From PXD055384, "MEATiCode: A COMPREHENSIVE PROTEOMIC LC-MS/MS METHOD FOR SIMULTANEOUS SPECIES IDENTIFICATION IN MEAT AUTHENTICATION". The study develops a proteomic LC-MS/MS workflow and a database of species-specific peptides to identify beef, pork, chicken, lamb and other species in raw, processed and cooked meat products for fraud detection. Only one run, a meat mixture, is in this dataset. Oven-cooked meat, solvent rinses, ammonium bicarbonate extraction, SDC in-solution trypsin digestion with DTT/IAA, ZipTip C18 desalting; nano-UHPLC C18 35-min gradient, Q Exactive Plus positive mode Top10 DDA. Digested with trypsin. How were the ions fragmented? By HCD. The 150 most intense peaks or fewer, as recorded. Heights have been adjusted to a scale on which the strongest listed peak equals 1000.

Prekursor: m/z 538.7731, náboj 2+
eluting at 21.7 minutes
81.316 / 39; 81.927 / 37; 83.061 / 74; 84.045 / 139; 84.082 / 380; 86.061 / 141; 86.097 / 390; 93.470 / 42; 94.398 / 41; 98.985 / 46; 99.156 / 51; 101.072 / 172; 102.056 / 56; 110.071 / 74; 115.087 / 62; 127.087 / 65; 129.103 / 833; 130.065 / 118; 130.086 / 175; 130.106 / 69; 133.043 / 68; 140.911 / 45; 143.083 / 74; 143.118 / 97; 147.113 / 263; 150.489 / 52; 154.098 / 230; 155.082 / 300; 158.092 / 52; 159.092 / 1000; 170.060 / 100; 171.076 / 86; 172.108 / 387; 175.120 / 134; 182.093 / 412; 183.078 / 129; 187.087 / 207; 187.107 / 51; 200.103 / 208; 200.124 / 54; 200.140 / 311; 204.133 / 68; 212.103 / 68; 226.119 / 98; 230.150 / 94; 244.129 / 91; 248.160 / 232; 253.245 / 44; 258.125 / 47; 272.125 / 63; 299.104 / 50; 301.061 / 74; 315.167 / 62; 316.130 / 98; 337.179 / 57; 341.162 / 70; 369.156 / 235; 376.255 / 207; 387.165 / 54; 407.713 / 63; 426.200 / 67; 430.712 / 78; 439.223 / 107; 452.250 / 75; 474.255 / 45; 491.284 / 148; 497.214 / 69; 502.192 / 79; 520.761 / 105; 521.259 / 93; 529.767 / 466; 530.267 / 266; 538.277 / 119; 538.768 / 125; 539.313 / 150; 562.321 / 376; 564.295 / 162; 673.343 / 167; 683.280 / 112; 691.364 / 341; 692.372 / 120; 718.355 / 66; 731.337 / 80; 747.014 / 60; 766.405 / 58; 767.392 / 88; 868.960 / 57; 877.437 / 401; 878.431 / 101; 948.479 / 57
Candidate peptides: {"QAWEADKTK": 0.99}
Chemical formula: C47H73N13O16 | Calculated mass: 1075.5298 Da | Mass error: +1.7 ppm | Intensity explained: 62% | Cleavages seen: 8 of 8 | Observed mass: 1075.532 Da
Ion assignments: Imm-E-H2O 84.045, Imm-K-NH3 84.082, a1 101.072, Imm-E 102.056, y1-H2O 129.103, y1-NH3 130.086, y1-H2O isotope 130.106, y1 147.113, Imm-W 159.092, a2 172.108, b2-H2O 182.093, b2-NH3 183.078, b2 200.103, y2-H2O 230.150, DK internal 244.129, y2 248.160, AW internal 258.125, ADK internal 315.167, WE internal 316.130, y6-H2O++ 337.179, b3-NH3 369.156, y3 376.255, AWE internal 387.165, y7-NH3++ 430.712, y7++ 439.223, y4-NH3 474.255, y4 491.284, b4-H2O 497.214, WEAD internal 502.192, prec-H2O++ 529.767, prec-H2O++ isotope 530.267, y5 562.321, y6-H2O 673.343, b6-H2O 683.280, y6 691.364, y6 isotope 692.372, y7 877.437, y8 948.479